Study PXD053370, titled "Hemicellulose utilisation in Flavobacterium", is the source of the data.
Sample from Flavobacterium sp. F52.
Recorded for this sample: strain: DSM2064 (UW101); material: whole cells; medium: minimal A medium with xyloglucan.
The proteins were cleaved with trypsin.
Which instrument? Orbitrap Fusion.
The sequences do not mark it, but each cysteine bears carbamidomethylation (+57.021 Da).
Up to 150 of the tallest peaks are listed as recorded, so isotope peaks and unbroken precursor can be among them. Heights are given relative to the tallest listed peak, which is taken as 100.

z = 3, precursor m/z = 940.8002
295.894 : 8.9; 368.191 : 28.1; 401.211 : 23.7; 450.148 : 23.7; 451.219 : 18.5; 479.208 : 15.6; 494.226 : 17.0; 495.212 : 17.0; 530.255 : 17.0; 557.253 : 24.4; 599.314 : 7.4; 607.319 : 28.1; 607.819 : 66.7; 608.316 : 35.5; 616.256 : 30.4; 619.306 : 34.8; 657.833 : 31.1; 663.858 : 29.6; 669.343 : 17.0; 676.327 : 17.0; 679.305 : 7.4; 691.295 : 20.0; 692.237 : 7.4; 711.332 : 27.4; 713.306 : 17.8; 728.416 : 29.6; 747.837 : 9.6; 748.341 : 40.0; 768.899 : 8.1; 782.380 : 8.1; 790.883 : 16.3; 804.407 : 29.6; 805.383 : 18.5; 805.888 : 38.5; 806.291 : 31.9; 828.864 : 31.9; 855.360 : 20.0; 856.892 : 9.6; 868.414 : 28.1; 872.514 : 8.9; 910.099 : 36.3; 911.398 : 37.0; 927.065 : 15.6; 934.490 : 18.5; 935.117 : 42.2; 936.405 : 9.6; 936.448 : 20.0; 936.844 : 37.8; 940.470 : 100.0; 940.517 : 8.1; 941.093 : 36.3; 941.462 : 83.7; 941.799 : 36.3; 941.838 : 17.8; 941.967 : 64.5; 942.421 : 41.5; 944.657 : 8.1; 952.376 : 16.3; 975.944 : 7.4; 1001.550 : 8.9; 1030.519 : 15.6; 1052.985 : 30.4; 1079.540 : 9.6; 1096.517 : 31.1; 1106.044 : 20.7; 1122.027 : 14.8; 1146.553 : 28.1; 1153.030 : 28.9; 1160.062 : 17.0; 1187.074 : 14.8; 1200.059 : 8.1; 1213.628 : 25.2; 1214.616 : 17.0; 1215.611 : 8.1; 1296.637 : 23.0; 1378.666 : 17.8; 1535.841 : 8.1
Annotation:
451.22 → a4
479.21 → b4
607.32 → y10++
663.86 → y11++
691.30 → b12++
747.84 → b13++
872.51 → y7
935.12 → prec-NH3+++
1001.55 → y8
1213.63 → y10
1296.64 → y22++
ID: LDSYGVETSHYEIIPDELEIIQEK
P(correct): 90%
Competing matches: nothing close
Modifications: none
Theoretical neutral mass: 2819.3753 Da
Matched intensity: 12%
Bonds covered: 7 of 23
Order taken from the database: L1-D2, S3-Y4, G5-E12, P15-D16, L18-K24